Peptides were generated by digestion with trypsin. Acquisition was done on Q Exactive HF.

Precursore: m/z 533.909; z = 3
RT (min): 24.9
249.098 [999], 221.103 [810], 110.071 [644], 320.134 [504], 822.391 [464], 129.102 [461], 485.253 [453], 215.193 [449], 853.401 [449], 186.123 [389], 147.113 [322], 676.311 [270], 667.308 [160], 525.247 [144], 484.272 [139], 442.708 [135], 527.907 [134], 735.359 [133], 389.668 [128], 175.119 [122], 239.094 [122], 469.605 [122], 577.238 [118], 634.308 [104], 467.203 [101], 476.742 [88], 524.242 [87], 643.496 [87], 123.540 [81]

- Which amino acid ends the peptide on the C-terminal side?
  Lysine, i.e. K.

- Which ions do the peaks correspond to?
  147.113,y1
634.308,y6
735.359,y7
822.391,y8
676.311,y13^2+
249.098,b2
320.134,b3
467.203,b4
389.668,b7^2+
129.102,y1-H2O
667.308,y13-H2O^2+
221.103,a2
527.907,precursor-H2O^3+
110.071,imm. H

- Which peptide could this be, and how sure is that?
  [-17.0265]-QHAFSSHSTGSQSQK - 99%

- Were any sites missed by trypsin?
  Count: 0.

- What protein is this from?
  OTU domain-containing protein 4 (Otud4, B2RRE7), residues 388 to 402.

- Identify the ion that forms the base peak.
  mz=249.098; ion=b2; description=the first 2 residues (QH), charge 1+

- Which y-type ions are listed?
  y1, y6, y7, y8 and y13.